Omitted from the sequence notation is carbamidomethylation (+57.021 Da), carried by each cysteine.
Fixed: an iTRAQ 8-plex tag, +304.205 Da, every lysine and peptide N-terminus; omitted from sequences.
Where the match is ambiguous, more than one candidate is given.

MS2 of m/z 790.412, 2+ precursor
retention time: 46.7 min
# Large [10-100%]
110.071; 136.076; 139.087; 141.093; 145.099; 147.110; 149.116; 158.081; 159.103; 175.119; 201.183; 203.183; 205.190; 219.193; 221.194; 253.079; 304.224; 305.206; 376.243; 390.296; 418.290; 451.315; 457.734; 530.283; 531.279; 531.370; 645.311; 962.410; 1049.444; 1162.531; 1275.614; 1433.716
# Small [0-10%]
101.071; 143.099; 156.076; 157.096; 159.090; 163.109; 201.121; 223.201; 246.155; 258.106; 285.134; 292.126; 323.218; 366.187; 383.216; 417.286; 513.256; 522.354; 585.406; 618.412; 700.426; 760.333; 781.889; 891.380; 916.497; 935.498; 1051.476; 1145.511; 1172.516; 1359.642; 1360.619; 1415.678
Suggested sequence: IISAMDDFHAR
P(correct): 99%
Other contenders: nothing close
Modified residues: only the fixed ones; Monoisotopic mass: 1578.8131 Da; Share of listed intensity explained: 41%; Bond coverage: 10 of 10; Precursor neutral mass: 1578.809 Da; Termini: one end was not made by the enzyme; Order taken from the database: none
Peak assignments: [(175.119, "y1 +R"), (246.155, "y2 +A"), (383.216, "y3 +H"), (530.283, "y4 +F"), (645.311, "y5 +D"), (760.333, "y6 +D"), (891.380, "y7 +M"), (962.410, "y8 +A"), (1049.444, "y9 +S"), (1162.531, "y10 +I"), (418.290, "b1 +I"), (618.412, "b3 +IS"), (366.187, "y3-NH3"), (513.256, "y4-NH3"), (1145.511, "y10-NH3"), (390.296, "a1"), (201.121, "int. IS"), (285.134, "int. FH"), (110.071, "immonium H")]

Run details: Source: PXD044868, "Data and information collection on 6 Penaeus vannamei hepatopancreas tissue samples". Organism of origin: Penaeus vannamei. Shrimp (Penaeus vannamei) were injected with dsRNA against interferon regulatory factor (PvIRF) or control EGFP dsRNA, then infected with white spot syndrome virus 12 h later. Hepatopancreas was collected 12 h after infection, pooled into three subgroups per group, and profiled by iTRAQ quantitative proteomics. Sample conditions: material: hepatopancreas; treatment: white spot syndrome virus infection; time: 12 h post infection. Peptides were generated by digestion with trypsin. Acquisition was done on Q Exactive HF.